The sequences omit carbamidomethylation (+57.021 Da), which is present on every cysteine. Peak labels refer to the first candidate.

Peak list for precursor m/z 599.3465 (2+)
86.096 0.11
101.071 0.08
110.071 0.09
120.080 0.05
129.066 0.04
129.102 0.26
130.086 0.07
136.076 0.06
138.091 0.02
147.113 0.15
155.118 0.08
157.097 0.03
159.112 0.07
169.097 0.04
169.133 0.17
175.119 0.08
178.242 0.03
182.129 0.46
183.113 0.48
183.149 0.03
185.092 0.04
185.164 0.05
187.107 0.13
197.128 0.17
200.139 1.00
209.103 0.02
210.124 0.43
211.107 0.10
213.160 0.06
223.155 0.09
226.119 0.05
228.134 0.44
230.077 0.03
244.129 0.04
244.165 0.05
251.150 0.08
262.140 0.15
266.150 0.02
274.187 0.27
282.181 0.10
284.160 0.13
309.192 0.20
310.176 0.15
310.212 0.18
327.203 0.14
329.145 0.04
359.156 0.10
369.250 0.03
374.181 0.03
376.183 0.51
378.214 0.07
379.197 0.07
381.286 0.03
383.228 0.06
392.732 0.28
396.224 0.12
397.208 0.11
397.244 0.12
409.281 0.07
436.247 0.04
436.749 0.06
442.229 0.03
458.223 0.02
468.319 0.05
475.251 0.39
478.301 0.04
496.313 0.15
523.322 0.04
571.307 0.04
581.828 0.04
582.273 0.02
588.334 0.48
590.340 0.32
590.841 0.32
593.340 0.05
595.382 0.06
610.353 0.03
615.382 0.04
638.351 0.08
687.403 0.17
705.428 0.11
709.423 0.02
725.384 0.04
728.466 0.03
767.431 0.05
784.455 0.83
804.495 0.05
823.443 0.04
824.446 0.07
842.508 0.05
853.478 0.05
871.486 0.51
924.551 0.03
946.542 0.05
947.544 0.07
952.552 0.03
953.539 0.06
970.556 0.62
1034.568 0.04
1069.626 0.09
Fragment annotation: 147.113 y1, 262.140 y2, 376.183 y3, 475.251 y4, 588.334 y5, 687.403 y6, 784.455 y7, 392.732 y7^2+, 871.486 y8, 436.247 y8^2+, 970.556 y9, 1069.626 y10, 228.134 b2, 327.203 b3, 610.353 b6, 129.102 y1-18, 130.086 y1-17, 244.129 y2-18, 359.156 y3-17, 458.223 y4-17, 571.307 y5-17, 767.431 y7-17, 853.478 y8-18, 952.552 y9-18, 210.124 b2-18, 211.107 b2-17, 309.192 b3-18, 310.176 b3-17, 396.224 b4-18, 397.208 b4-17, 705.428 b7-18, 804.495 b8-18, 101.071 a1, 200.139 a2, 590.340 precursor-18^2+, 157.097 internal-SP-28, 159.112 internal-VS-28, 169.097 internal-VS-18, 169.133 internal-PV-28, 185.092 internal-SP, 185.164 internal-VL-28, 187.107 internal-VS, 197.128 internal-PV, 213.160 internal-VL, 230.077 internal-ND, 266.150 internal-VSP-18, 284.160 internal-VSP, 310.212 internal-PVL, 329.145 internal-VND, 383.228 internal-VVSP, 397.244 internal-SPVL, 409.281 internal-PVLV, 442.229 internal-LVND, 523.322 internal-PVLVN, 638.351 internal-PVLVND, 86.096 imm(L/I), 590.841 precursor-18^2+ isotope
Top hit: QVVSPVLVNDK
Match probability: 99%
Chemical formula: C53H92N14O17
Monoisotopic mass: 1196.6765 Da
Order taken from the database: none
Looks chimeric with: KVQNLIIDVR [z=2] - 175.119 y1, 274.187 y2, 615.382 y5, 728.466 y6, 842.508 y7, 924.551 b8

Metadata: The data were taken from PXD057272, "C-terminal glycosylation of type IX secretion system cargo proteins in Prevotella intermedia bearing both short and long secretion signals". The sample is from Prevotella intermedia ATCC 25611 = DSM 20706. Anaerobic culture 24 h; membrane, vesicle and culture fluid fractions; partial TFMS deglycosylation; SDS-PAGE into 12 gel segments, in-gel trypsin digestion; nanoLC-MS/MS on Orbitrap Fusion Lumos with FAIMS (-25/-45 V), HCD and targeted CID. The proteins were cleaved with trypsin. Data acquired on Orbitrap Fusion Lumos.